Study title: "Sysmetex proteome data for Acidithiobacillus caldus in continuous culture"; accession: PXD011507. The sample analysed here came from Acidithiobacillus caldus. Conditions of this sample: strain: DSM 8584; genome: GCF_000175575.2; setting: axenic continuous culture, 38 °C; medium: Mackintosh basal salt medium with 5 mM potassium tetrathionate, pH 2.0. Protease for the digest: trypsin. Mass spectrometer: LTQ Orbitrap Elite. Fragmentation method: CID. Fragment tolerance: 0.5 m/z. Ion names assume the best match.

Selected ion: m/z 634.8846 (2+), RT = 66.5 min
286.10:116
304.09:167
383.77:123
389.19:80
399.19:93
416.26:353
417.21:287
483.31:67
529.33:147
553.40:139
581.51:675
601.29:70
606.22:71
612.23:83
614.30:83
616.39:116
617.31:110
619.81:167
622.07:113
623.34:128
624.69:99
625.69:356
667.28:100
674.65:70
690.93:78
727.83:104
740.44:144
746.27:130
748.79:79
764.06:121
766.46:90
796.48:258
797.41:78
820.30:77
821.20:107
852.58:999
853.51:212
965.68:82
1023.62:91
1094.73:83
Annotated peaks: 416.26: y4, 529.33: y5 +L, 852.58: y8 +PLI, 965.68: y9 +L, 483.31: y9++, 1094.73: y10 +E, 304.09: b3 +SSE, 417.21: b4 +L, 740.44: b7 +PLI, 853.51: b8 +L, 1023.62: b10 +GI, 286.10: b3-H2O, 399.19: b4-H2O, 389.19: a4, 625.69: parent-H2O++
Candidate sequences:
* SSELPLILGIAR, confident
PTMs: none
Molecular formula: C57H101N15O17
Bonds covered: 6 of 11
Neutral mass: 1267.755 Da